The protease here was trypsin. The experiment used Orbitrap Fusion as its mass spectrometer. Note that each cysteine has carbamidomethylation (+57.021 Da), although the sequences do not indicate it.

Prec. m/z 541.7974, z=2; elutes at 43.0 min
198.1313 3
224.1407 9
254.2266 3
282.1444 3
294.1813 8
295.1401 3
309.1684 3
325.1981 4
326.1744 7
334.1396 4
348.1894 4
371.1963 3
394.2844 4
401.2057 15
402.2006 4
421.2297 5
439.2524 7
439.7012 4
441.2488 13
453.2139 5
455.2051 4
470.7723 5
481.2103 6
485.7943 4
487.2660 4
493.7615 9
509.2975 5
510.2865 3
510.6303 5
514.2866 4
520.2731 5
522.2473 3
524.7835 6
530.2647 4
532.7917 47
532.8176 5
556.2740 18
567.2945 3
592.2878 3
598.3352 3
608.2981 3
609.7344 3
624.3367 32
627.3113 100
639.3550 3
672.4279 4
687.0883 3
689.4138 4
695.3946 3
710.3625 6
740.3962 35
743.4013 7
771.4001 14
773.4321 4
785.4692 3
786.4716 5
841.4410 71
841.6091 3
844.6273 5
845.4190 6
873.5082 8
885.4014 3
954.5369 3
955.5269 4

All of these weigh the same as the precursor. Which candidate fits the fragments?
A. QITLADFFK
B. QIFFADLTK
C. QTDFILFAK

Candidate A. Match counts for b and y ions: 8 for A, 3 for B and 1 for C.

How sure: 0.99
Ion assignments: 224.1407 = b2-H2O; 294.1813 = y2; 326.1744 = b3-NH3; 334.1396 = internal-ADF; 421.2297 = y7++; 439.2524 = b4-NH3; 441.2488 = y3; 481.2103 = internal-ADFF; 510.2865 = b5-NH3; 532.7917 = precursor-H2O++; 556.2740 = y4; 624.3367 = b6-H2O; 627.3113 = y5; 740.3962 = y6; 771.4001 = b7-H2O; 841.4410 = y7; 954.5369 = y8